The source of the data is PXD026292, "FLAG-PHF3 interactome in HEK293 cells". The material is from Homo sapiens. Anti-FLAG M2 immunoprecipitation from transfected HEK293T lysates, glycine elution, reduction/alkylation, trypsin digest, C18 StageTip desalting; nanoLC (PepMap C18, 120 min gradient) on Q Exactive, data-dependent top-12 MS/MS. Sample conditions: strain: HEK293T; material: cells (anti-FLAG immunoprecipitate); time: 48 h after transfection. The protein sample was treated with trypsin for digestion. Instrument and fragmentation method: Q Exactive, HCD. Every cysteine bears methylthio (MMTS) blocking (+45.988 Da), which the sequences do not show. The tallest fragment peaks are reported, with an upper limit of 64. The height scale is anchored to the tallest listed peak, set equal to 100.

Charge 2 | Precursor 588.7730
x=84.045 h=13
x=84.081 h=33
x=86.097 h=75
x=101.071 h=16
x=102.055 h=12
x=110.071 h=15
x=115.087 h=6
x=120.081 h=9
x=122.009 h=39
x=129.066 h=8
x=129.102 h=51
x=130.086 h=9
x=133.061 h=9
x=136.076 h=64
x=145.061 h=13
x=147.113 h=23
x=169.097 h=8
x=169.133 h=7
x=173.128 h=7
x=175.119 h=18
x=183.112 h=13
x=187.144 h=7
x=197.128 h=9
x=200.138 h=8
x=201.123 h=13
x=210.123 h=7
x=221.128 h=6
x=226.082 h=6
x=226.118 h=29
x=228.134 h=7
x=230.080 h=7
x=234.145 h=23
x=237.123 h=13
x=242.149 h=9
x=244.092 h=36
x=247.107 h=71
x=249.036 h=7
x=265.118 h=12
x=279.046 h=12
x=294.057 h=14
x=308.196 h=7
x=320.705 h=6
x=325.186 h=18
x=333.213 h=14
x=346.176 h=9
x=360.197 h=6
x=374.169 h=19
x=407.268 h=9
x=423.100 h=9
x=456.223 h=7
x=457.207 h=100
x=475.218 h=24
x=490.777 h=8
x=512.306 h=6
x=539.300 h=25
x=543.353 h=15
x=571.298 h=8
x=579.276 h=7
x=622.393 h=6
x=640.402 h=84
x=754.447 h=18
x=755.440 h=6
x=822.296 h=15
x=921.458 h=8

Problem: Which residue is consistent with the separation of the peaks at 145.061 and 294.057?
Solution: The spacing comes out at 148.996. That corresponds to cysteine (C) with methylthio (MMTS) blocking, residue mass 148.997.

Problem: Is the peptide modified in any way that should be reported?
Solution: None to report.

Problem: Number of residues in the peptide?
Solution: Residue count: 11.

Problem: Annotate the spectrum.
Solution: 84.045 (Imm-E-H2O), 84.081 (Imm-K-NH3), 86.097 (Imm-L/I), 102.055 (Imm-E), 129.102 (y1-H2O), 130.086 (y1-NH3), 145.061 (b2), 147.113 (y1), 234.145 (y2), 294.057 (b3), 308.196 (int PPI), 320.705 (y6++), 333.213 (y3), 407.268 (int PPIV), 423.100 (b4), 543.353 (y5), 622.393 (y6-H2O), 640.402 (y6), 754.447 (y7)

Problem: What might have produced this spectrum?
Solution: SGCENPPIVSK (confidence 99%)

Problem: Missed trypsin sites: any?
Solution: It has none.

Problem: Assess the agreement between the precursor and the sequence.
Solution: The error is 0.0 ppm, given a calculated m/z of 588.7730.

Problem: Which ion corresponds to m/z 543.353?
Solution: m/z: 543.353 | Ion: y5 | Description: the last 5 residues (PIVSK), charge 1+

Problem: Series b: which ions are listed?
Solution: b2, b3 and b4.